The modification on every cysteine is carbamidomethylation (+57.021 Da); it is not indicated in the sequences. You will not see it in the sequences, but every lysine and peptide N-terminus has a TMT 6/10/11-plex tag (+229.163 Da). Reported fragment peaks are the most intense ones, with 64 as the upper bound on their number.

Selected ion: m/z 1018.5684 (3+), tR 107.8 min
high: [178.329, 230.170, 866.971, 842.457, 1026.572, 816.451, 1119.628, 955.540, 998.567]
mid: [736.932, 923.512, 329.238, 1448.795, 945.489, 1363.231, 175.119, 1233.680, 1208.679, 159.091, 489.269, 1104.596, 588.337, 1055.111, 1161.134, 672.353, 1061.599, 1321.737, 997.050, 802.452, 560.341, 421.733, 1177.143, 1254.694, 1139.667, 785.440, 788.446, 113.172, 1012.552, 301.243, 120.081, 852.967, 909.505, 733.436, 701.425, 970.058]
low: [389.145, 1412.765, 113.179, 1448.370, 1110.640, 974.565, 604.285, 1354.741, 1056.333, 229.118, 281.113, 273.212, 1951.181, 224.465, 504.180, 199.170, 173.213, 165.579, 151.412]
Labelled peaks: Imm-F (120.08), y1 (175.12), internal ID (229.12), whole tag (230.17), a1 (301.24), b1 (329.24), b2 (489.27), a3 (560.34), b3 (588.34), b4 (701.43), y6 (733.44), b9(2+) (736.93), b10(2+) (802.45), b5 (816.45), b11(2+) (866.97), b12(2+) (923.51), b6 (945.49), y14(2+) (970.06), y8 (974.57), b13(2+) (997.05), y15(2+) (998.57), y16(2+) (1055.11), y9 (1061.60), b15(2+) (1104.60), y17(2+) (1119.63), b16(2+) (1161.13), y18(2+) (1177.14), y10 (1208.68), y19(2+) (1233.68), y21(2+) (1363.23)
ID: VCVIDEIGKMELFSQLFIQAVR (prob. 99%)
Mods: only the fixed ones | Formula: C133[13C]8H231N31[15N]2O37S2 | Calculated monoisotopic mass: 3052.6859 Da | Mass error: -0.8 ppm | Share of listed intensity explained: 55% | Source protein: Cancer-related nucleoside-triphosphatase (NTPCR, Q9BSD7) | Residues whose order the peaks leave open: F17-V21

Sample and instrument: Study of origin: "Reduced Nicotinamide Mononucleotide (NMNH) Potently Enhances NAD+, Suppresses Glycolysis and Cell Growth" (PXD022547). The analysed material came from Homo sapiens. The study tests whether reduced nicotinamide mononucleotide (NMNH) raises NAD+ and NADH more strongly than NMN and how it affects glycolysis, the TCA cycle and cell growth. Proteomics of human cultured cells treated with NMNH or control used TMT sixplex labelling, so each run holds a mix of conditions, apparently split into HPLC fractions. Sample details: material: cultured cells. Proteolysis was carried out with trypsin. Instrument: Orbitrap Fusion Lumos (fragmentation by HCD).